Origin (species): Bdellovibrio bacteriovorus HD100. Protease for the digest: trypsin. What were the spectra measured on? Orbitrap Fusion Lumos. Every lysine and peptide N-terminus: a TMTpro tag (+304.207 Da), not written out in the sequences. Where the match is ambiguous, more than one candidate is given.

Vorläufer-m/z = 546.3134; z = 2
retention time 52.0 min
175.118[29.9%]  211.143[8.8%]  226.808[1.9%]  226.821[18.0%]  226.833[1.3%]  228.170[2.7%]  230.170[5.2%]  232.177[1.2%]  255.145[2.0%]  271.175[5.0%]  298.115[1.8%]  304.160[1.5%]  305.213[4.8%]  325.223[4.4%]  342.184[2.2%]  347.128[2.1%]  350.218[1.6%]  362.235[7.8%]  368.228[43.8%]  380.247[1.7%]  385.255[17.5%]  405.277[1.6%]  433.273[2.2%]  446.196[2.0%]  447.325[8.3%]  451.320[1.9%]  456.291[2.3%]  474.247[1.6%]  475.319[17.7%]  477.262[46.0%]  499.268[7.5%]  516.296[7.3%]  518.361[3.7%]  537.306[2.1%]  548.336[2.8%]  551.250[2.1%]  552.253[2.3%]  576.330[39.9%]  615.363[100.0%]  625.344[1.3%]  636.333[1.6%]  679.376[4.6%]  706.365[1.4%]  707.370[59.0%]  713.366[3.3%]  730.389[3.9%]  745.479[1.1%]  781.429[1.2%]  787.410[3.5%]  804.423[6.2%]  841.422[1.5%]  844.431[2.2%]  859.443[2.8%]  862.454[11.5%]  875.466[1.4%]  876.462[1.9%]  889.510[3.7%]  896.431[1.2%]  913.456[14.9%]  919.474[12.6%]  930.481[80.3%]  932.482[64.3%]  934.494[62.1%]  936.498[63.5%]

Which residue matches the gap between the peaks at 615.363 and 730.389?
The peaks are 115.026 apart, matching aspartate (D) with residue mass 115.027.

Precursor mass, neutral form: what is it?
Neutral mass: 1090.612 Da; formula: (m/z − 1.00728) × 2.

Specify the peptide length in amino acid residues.
Residues: 7.

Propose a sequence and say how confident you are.
GDVMPIR
Est. probability: 99%
Other candidates: none found

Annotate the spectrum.
175.12 y1; 211.14 internal PI; 271.18 y2-NH3; 305.21 cleaved tag; 342.18 internal MPI; 362.24 b1; 368.23 y3-NH3; 385.26 y3; 477.26 b2; 499.27 y4-NH3; 516.30 y4; 537.31 parent-H2O 2+; 548.34 a3; 576.33 b3; 615.36 y5; 679.38 a4; 707.37 b4; 713.37 y6-NH3; 730.39 y6; 804.42 b5

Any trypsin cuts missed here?
It has none.

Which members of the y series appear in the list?
y1, y3, y4, y5 and y6.